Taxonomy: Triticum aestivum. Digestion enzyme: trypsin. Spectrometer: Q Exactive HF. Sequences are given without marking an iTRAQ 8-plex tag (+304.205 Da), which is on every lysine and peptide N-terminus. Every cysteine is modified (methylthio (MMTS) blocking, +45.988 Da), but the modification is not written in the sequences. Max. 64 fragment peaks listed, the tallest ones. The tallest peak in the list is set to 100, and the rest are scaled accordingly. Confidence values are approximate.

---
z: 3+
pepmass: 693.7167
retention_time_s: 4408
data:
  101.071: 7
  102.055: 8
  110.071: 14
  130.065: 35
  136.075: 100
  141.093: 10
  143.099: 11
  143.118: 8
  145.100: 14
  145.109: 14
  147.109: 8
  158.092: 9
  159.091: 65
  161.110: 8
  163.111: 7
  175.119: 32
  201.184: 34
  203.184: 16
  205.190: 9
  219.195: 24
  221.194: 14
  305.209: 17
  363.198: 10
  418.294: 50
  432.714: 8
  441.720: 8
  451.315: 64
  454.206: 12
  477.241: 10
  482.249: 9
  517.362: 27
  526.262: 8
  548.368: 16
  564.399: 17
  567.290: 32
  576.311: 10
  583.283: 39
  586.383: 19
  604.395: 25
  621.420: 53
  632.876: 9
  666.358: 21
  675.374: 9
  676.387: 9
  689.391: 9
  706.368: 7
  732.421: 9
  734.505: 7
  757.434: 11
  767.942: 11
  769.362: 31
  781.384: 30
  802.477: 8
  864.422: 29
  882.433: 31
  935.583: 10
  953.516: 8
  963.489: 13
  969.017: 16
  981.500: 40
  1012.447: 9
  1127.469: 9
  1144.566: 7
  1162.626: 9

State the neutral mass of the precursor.
Using (m/z − 1.00728) × 3, the mass is 2078.128 Da.

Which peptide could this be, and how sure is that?
CLVDTVYGSGLGLK
Est. probability: 0.99

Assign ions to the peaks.
imm(Y) at 136.075 | tag ion at 305.209 | y1 at 451.315 | b1 at 454.206 | y2 at 564.399 | b2 at 567.290 | y3-17 at 604.395 | y3 at 621.420 | b3 at 666.358 | y4 at 734.505 | b4 at 781.384 | b5-18 at 864.422 | b5 at 882.433 | y7 at 935.583 | b6-18 at 963.489 | b6 at 981.500 | b7 at 1144.566

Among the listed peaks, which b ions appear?
b1, b2, b3, b4, b5, b6 and b7.